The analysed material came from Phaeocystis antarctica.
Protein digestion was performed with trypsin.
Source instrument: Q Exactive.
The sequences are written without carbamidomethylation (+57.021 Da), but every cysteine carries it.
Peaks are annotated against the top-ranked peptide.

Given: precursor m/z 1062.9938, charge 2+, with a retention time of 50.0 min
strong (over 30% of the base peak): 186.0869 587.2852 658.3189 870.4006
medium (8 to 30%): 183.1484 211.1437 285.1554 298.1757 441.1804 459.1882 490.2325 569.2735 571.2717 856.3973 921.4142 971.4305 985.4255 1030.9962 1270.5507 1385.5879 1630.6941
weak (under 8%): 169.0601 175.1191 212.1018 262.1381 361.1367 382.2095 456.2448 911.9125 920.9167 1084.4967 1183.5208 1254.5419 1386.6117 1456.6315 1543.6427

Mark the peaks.
b2-17 (169.06), int. PL-28 (183.15), b2 (186.09), int. PL (211.14), y2 (262.14), b3 (285.16), int. PLS (298.18), int. SSAD (361.14), b4 (382.21), int. PPMD (441.18), int. PLSSA (456.24), y4 (490.23), y5-18 (569.27), int. PLSSAD (571.27), y5 (587.29), y6 (658.32), y8 (870.40), y18-18^2 (911.91), y18^2 (920.92), y18^2 13C (921.41), y9 (985.43), y10 (1084.50), y12 (1270.55), y13 (1385.59), y14 (1456.63), y15 (1543.64), y16 (1630.69)

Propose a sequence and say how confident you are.
- ANVPLSSADGEVDPDAPPMDK (99%)

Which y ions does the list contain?
y2, y4, y5, y6, y8, y9, y10, y12, y13, y14, y15, y16 and y18.

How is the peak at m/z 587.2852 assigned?
m/z 587.2852, ion y5, the last 5 residues (PPMDK), charge 1+.